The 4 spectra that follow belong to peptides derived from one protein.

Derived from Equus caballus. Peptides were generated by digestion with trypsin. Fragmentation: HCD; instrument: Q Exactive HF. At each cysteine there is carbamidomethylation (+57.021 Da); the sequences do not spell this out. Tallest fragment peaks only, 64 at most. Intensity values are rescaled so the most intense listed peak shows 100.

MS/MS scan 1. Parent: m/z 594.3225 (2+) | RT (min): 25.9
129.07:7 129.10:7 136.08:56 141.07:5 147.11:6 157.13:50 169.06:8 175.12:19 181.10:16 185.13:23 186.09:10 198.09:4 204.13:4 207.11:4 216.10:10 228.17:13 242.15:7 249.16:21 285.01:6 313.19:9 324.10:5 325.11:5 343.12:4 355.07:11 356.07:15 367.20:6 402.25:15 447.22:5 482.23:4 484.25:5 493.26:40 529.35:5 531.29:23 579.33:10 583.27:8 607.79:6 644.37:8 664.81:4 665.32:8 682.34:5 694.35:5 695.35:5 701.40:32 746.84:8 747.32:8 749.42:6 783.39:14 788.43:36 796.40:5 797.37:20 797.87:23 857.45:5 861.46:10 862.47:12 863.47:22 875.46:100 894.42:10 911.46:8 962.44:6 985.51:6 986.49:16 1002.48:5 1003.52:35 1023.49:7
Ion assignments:
157.13 a2
175.12 y1
185.13 b2
198.09 int. QS-H2O
216.10 int. QS
242.15 int. LQ
313.19 b3
402.25 y3
493.26 y9-H2O++
531.29 y4
644.37 y5
701.40 y6
788.43 y7
857.45 y8-H2O
875.46 y8
985.51 y9-H2O
986.49 y9-NH3
1003.52 y9
Candidate: ALQSSGLENIR [high, 99%]

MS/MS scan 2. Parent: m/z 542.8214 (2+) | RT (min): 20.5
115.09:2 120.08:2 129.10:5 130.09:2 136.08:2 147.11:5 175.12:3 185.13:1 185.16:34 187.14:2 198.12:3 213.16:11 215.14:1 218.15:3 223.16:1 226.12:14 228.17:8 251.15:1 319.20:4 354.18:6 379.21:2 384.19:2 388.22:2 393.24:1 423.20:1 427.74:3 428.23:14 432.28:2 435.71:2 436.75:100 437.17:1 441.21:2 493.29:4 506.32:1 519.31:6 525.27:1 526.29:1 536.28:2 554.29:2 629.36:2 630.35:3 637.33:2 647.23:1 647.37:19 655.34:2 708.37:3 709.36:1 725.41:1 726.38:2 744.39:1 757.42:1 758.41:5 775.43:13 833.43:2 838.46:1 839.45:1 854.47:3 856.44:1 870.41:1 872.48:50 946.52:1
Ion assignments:
129.10 y1-H2O
130.09 y1-NH3
147.11 y1
185.16 a2
187.14 int. LT-CO
198.12 int. PQ-CO
213.16 b2
215.14 int. LT
218.15 y2
226.12 int. PQ
319.20 y3
354.18 int. PQQ
379.21 y7-H2O++
388.22 y7++
427.74 y8-H2O++
428.23 y8-NH3++
432.28 y4
436.75 y8++
441.21 int. PQQS
493.29 y9++
519.31 y5
554.29 int. PQQSL
629.36 y6-H2O
630.35 y6-NH3
647.37 y6
655.34 int. PQQSLT
757.42 y7-H2O
758.41 y7-NH3
775.43 y7
854.47 y8-H2O
872.48 y8
Candidate: VLPQQSLTAK [high, 99%]

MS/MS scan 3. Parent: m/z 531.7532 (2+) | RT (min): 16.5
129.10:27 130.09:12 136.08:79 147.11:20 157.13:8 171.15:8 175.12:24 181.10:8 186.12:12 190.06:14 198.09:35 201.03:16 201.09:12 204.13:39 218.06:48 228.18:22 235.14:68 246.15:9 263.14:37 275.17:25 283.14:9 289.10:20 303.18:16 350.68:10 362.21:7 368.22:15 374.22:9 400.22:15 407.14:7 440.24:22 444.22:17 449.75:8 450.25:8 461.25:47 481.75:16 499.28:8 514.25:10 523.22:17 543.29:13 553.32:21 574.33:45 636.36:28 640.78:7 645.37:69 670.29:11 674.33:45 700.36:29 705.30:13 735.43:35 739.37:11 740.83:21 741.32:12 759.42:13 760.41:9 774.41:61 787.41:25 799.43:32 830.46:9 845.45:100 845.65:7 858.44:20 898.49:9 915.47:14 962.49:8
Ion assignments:
175.12 y1
190.06 a2
218.06 b2
246.15 y2
289.10 b3
374.22 y3
400.22 int. ALSQ
444.22 y4-NH3
461.25 y4
574.33 y5
645.37 y6
774.41 y7
845.45 y8
Candidate: GCAEALSQAR [high, 99%]
Likely co-fragmented peptide: RATDVMIAGK, 2+, precursor 531.29. Ions: y1 147.11, y2 204.13, y3 275.17, b5 543.29, b6 674.33, b7 787.41, b9 915.47

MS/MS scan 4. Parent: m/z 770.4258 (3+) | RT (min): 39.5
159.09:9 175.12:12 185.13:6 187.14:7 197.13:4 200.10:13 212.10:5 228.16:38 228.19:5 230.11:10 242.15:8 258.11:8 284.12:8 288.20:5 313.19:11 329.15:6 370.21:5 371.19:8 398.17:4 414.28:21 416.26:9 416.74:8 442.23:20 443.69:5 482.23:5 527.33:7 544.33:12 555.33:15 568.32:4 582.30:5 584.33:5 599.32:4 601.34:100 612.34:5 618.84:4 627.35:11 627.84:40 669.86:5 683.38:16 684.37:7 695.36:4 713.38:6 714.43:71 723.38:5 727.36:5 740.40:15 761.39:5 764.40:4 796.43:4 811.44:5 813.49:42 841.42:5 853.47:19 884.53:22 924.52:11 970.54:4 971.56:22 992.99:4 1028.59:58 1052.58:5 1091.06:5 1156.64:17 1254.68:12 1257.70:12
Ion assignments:
175.12 y1
185.13 b2
200.10 int. AQ
212.10 int. QT-H2O
230.11 int. QT
242.15 int. LQ
258.11 int. QE
288.20 y2
313.19 b3
329.15 int. AQE
370.21 int. QQL
371.19 int. QEL
416.26 y3
442.23 b4
544.33 y4
584.33 y5-NH3
601.34 y5
683.38 b6
684.37 y13-H2O++
714.43 y6
723.38 b7-NH3
740.40 b7
813.49 y7
853.47 b8
884.53 y8
924.52 b9
971.56 y9
1028.59 y10
1052.58 b10
1156.64 y11
1257.70 y12
Candidate: LAQELQGLAQTQGSAVLGQQLR [high, 99%]

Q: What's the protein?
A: Prominin 2 (PROM2, F6U065).

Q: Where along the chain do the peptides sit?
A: GCAEALSQAR (382-391), ALQSSGLENIR (684-694), LAQELQGLAQTQGSAVLGQQLR (714-735), VLPQQSLTAK (749-758).

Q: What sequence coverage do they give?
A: The covered part amounts to 53 of 910 residues (6%).